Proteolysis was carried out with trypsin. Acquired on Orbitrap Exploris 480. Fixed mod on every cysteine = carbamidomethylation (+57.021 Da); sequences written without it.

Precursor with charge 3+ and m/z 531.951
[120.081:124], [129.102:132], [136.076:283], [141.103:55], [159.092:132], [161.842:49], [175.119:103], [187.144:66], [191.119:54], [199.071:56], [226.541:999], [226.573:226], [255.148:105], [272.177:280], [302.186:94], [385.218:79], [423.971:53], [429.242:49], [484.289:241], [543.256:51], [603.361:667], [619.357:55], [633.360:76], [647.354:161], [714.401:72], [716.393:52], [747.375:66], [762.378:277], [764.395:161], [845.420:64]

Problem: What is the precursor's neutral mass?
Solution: 1592.831 Da, where the mass equals 3 times (m/z − 1.00728).

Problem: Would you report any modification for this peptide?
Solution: No modifications to list.

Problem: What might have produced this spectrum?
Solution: RVEVYDTQPAFLR
Est. probability: 0.99
Not ruled out: none in contention

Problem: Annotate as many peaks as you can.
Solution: 120.08 = b(2)-NH3++, 136.08 = imm Y, 175.12 = y(1), 302.19 = y(5)++, 385.22 = b(3), 484.29 = b(4), 603.36 = y(5), 619.36 = a(5), 647.35 = b(5), 714.40 = y(6)-NH3, 762.38 = b(6), 845.42 = b(7)-H2O